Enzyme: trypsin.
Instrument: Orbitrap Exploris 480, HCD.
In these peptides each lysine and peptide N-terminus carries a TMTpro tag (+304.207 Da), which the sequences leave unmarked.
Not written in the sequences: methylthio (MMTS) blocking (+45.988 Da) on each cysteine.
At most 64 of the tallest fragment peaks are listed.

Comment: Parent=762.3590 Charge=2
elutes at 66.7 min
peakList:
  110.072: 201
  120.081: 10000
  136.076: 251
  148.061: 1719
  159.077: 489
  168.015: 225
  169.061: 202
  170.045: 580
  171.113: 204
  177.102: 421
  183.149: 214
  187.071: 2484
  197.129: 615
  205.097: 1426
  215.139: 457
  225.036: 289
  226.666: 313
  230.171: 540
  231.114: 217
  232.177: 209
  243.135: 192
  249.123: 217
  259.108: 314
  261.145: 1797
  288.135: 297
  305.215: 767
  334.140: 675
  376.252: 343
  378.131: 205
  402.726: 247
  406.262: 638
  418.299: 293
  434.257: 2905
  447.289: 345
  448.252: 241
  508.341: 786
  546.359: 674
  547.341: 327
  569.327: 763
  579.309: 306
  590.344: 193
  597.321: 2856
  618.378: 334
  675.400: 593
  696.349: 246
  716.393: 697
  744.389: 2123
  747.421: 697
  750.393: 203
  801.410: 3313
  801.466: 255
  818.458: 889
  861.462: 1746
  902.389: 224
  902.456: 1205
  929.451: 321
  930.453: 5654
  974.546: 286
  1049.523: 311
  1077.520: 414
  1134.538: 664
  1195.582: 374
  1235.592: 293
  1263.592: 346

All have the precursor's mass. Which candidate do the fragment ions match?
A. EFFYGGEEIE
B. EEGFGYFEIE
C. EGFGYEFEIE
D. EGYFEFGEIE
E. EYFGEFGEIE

E; EYFGEFGEIE. Matched b and y ions by option: 5 for A, 5 for B, 5 for C, 8 for D and 10 for E.

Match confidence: almost certain
Assigned peaks: {"Imm-F": 120.081, "Imm-Y": 136.076, "y1": 148.061, "internal GE-28": 159.077, "internal GE-18": 169.061, "internal FG-28": 177.102, "internal GE": 187.071, "internal FG": 205.097, "y2-18": 243.135, "y2": 261.145, "cleaved tag": 305.215, "internal FGE": 334.140, "a1": 406.262, "b1": 434.257, "a2": 569.327, "b2-18": 579.309, "b2": 597.321, "a3": 716.393, "b3": 744.389, "b4": 801.410, "a5": 902.456, "b5": 930.453, "a6": 1049.523, "b6": 1077.520, "b7": 1134.538, "a8": 1235.592, "b8": 1263.592}